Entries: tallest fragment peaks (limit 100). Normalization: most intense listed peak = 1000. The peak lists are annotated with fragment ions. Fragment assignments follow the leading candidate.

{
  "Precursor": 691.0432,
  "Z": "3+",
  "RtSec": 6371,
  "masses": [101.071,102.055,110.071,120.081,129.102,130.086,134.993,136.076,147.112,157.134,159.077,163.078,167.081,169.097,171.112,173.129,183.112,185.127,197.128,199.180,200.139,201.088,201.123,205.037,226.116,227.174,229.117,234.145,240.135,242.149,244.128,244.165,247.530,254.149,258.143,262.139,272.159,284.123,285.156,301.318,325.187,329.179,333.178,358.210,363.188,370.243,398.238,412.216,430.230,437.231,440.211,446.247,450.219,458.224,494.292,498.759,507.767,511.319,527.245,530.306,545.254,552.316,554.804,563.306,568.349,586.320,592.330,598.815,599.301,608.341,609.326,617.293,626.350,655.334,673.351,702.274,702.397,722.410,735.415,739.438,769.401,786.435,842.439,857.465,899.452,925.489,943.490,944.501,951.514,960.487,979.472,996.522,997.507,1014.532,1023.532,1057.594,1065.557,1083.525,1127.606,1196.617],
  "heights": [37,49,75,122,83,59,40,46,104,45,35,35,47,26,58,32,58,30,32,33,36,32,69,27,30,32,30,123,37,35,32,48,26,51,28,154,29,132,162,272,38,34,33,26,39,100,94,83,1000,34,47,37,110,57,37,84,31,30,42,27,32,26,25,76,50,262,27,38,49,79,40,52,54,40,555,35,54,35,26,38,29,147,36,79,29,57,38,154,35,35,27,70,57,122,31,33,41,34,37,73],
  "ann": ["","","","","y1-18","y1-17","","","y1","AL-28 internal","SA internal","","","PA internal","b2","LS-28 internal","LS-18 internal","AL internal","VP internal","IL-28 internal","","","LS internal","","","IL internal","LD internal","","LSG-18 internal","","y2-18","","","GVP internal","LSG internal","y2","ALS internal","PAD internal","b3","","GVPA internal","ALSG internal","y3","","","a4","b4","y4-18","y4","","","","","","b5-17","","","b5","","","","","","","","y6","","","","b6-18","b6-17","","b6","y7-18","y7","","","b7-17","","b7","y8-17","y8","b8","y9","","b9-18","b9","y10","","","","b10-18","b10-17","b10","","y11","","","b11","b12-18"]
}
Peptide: IGNILDLCTALSALSGVPADK [99%]
PTMs: none; Mass error: +2.3 ppm; Bonds covered: 18 of 20; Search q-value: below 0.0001; Species: Mus musculus; Measured neutral mass: 2070.108 Da; Order not fixed by the main ion series: I1-G2, G16-V17

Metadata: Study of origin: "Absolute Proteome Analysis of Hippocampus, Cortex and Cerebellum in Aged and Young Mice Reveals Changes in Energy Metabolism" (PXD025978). Material from Mus musculus was analysed. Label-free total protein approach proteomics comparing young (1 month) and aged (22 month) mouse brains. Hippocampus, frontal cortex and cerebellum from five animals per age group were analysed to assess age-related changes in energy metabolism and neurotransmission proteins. Recorded for this sample: strain: C57BL/10J; extract: SDS lysate, MED FASP LysC and trypsin digest. Protease used: trypsin. MS2 spectra: HCD, acquired on Q Exactive HF.